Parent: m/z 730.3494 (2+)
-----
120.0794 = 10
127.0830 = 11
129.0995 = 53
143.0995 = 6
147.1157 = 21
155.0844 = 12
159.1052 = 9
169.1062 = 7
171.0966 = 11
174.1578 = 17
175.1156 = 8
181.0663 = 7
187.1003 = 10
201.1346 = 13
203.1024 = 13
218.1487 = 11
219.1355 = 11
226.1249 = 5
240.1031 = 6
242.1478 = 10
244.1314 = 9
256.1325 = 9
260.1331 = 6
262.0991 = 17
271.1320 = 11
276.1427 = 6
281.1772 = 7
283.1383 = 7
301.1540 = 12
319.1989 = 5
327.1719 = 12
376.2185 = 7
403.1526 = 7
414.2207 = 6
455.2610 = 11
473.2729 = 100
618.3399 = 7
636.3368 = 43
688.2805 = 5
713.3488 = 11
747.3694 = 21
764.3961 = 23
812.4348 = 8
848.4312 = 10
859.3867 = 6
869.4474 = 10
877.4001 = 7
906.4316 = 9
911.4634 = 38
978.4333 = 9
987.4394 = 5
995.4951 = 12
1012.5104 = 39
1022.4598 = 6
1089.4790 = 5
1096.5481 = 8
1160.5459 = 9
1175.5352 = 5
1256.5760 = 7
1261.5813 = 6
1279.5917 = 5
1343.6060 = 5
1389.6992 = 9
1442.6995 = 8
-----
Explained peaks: 147.1157 is y1 | 218.1487 is y2 | 319.1989 is y3 | 376.2185 is y4 | 473.2729 is y5 | 636.3368 is y6 | 764.3961 is y7 | 911.4634 is y8 | 1012.5104 is y9 | 301.1540 is b3 | 987.4394 is b8 | 455.2610 is y5-H2O | 747.3694 is y7-NH3 | 995.4951 is y9-NH3 | 1256.5760 is y11-NH3 | 1343.6060 is y12-NH3 | 283.1383 is b3-H2O | 120.0794 is immonium F
Hits:
  VSNM(+15.99)TFQYPGTAK: 99%
Chemical formula: C64H98N16O21S
Calculated mass: 1458.6813 Da
Bonds covered: 10 of 12
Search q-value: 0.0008

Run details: Digest: trypsin.